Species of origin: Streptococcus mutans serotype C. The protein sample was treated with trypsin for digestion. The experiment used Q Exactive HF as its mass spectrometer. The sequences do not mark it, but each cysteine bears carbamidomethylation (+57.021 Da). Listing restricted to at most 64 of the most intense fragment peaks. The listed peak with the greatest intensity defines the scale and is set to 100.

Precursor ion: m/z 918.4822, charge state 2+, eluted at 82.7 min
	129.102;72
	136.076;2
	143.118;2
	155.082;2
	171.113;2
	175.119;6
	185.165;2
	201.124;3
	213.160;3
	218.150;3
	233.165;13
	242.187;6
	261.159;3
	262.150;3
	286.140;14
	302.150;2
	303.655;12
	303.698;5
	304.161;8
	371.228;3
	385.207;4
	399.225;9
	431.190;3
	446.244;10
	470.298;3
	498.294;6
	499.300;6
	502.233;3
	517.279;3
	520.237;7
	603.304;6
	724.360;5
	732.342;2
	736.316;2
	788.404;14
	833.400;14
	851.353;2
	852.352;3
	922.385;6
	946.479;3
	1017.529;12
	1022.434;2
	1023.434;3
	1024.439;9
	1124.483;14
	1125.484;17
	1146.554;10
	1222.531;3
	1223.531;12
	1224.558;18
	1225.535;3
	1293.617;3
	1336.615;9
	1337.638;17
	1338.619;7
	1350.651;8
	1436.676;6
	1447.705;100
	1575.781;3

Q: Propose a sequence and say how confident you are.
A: FLKPGFEAITEAVEER, probability 0.99

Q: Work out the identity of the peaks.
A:
y1+ 175.12
y2+ 304.16
y5+ 603.30
y6+ 732.34
y7+ 833.40
y8+ 946.48
y9+ 1017.53
y10+ 1146.55
y11+ 1293.62
y12+ 1350.65
y13+ 1447.71
y13++ 724.36
y14+ 1575.78
y14++ 788.40
b2+ 261.16
a2+ 233.17
int(PGF) 302.15
int(PGFE) 431.19
Further peaks fit a co-eluting peptide: GLDIVIVTTANTDEESR (2+), giving b2+ 171.11, y2+ 262.15, b3+ 286.14, b4+ 399.23, b5+ 498.29, y4+ 520.24, y9+ 1022.43